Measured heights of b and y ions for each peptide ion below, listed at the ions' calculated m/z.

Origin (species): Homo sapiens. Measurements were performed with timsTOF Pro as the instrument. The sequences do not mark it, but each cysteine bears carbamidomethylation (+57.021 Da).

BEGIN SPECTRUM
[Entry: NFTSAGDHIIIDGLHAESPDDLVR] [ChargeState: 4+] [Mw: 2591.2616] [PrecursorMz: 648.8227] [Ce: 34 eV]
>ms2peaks
502.298;31.0 <y4>
521.235;100.0 <b5>
569.778;7.4 <y10(2+)>
714.378;24.4 <y6>
796.397;28.1 <b15(2+)>
801.410;38.0 <y7>
825.428;44.6 <y15(2+)>
881.970;23.1 <y16(2+)>
930.453;19.4 <y8>
1001.490;31.0 <y9>
1169.595;14.1 <b11>
END SPECTRUM

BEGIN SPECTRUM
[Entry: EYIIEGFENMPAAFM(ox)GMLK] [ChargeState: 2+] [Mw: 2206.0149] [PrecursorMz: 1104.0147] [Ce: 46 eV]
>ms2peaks
406.197;31.4 <b3>
705.345;68.6 <b6>
742.363;24.8 <y6>
813.400;100.0 <y7>
852.414;42.8 <b7>
981.490;62.8 <y9>
1323.593;20.0 <b11>
1355.616;44.8 <y12>
END SPECTRUM

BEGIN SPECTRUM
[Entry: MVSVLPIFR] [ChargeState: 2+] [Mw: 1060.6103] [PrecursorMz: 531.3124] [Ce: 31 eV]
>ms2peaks
318.148;19.2 <b3>
417.217;31.4 <b4>
435.271;17.6 <y3>
532.324;26.0 <y4>
645.408;37.0 <y5>
744.477;13.6 <y6>
831.509;100.0 <y7>
930.577;33.0 <y8>
END SPECTRUM

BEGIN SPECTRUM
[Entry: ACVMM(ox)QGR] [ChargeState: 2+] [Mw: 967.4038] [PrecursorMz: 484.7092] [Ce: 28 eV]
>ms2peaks
232.075;71.5 <b2>
360.199;48.5 <y3>
507.234;44.5 <y4>
638.275;80.5 <y5>
737.343;100.0 <y6>
END SPECTRUM

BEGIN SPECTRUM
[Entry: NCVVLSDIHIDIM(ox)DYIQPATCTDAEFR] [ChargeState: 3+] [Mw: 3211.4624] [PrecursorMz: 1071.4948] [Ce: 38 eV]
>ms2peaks
473.218;42.6 <b4>
584.259;89.8 <y10(2+)>
586.302;58.8 <b5>
648.288;92.6 <y11(2+)>
704.830;70.9 <y12(2+)>
738.342;33.1 <y6>
821.384;100.0 <b14(2+)>
898.372;46.6 <y7>
959.458;57.4 <b16(2+)>
1070.457;57.4 <y9>
1151.588;68.3 <b10>
1167.510;30.4 <y10>
1295.568;6.8 <y11>
1370.633;97.9 <y23(2+)>
1379.699;6.1 <b12>
END SPECTRUM

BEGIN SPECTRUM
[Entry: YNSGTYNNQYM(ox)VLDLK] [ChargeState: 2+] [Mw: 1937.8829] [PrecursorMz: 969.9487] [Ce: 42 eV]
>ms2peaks
523.215;55.2 <b5>
734.412;89.6 <y6>
897.475;100.0 <y7>
914.364;61.5 <b8>
1352.521;93.8 <b11>
END SPECTRUM

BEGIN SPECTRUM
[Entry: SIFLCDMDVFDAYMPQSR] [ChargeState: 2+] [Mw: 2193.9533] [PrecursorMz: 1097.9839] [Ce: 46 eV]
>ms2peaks
348.192;11.4 <b3>
390.210;31.4 <y3>
461.276;36.2 <b4>
487.262;100.0 <y4>
618.303;37.6 <y5>
621.307;39.0 <b5>
736.333;40.5 <b6>
781.366;45.7 <y6>
852.403;54.8 <y7>
967.430;65.7 <y8>
982.401;45.7 <b8>
1081.469;24.3 <b9>
1114.499;22.4 <y9>
1213.567;40.9 <y10>
1228.538;30.0 <b10>
1328.594;46.7 <y11>
1459.634;31.9 <y12>
1577.665;23.3 <b13>
END SPECTRUM

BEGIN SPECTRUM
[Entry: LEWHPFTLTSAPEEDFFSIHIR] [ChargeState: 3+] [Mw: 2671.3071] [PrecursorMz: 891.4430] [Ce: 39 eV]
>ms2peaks
425.262;41.1 <y3>
429.213;69.2 <b3>
563.290;53.5 <b9(2+)>
566.272;97.3 <b4>
606.806;61.1 <b10(2+)>
625.378;93.5 <y5>
695.344;100.0 <y11(2+)>
730.862;50.8 <y12(2+)>
755.372;54.6 <b13(2+)>
772.446;61.1 <y6>
824.902;47.0 <y14(2+)>
877.407;64.8 <b15(2+)>
881.444;43.8 <y15(2+)>
911.441;25.4 <b7>
919.515;63.2 <y7>
931.968;43.2 <y16(2+)>
1005.502;53.0 <y17(2+)>
1024.525;21.6 <b8>
1034.542;11.4 <y8>
1054.028;50.8 <y18(2+)>
1122.558;37.3 <y19(2+)>
1125.573;34.1 <b9>
1163.584;61.1 <y9>
1212.605;38.4 <b10>
1215.598;6.5 <y20(2+)>
1283.642;42.7 <b11>
1292.627;50.3 <y10>
1389.680;21.1 <y11>
1460.717;66.5 <y12>
END SPECTRUM